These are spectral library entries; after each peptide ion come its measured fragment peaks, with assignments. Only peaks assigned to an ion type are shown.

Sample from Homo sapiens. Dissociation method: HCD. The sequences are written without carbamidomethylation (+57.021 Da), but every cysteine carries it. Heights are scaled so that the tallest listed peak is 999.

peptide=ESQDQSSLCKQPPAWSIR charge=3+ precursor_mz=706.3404
1273.55 / 46 b11-H2O; 1082.61 / 45 y9; 954.52 / 122 y8; 942.47 / 52 y16-NH3++; 937.50 / 57 y8-NH3;
886.94 / 126 y15++; 878.43 / 64 y15-NH3++; 829.43 / 40 y14++; 826.46 / 999 y7; 821.41 / 57 y14-NH3++ M+1;
820.91 / 43 y14-NH3++; 809.43 / 47 y7-NH3; 765.39 / 65 y13++; 756.88 / 45 y13-NH3++; 729.40 / 414 y6;
657.25 / 54 b6-H2O; 632.35 / 51 y5; 613.31 / 52 y10-NH3++; 570.21 / 58 b5-H2O; 561.31 / 82 y4;
459.18 / 40 SQDQ internal; 442.16 / 150 b4-H2O; 417.19 / 66 CKQ internal; 413.73 / 368 y7++; 375.24 / 66 y3;
365.20 / 93 y6++; 327.13 / 145 b3-H2O; 289.13 / 163 CK internal; 244.09 / 92 QD internal; 216.10 / 93 SQ internal;
199.07 / 144 b2-H2O; 198.09 / 51 SQ-H2O internal; 189.09 / 74 a2; 175.12 / 107 y1; 133.04 / 86 immonium C(cam)
Estimated confidence: near certain

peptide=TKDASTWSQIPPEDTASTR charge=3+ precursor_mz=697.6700
1118.55 / 67 b10; 1100.53 / 33 b10-H2O; 1086.54 / 31 y10; 1005.46 / 122 b9; 987.44 / 41 b9-H2O;
973.46 / 713 y9; 876.40 / 287 y8; 859.39 / 51 b8-H2O; 790.38 / 51 b7; 779.35 / 57 y7;
762.37 / 63 a7; 650.31 / 96 y6; 604.29 / 36 b6; 535.28 / 120 y5; 487.23 / 999 y9++;
438.71 / 206 y8++; 416.21 / 26 b4; 230.15 / 33 b2; 227.10 / 43 PE internal; 217.08 / 33 DT internal;
216.10 / 84 SQ internal; 199.11 / 29 PE-CO internal; 175.12 / 58 y1; 173.09 / 47 b3++; 159.09 / 135 immonium W
Estimated confidence: near certain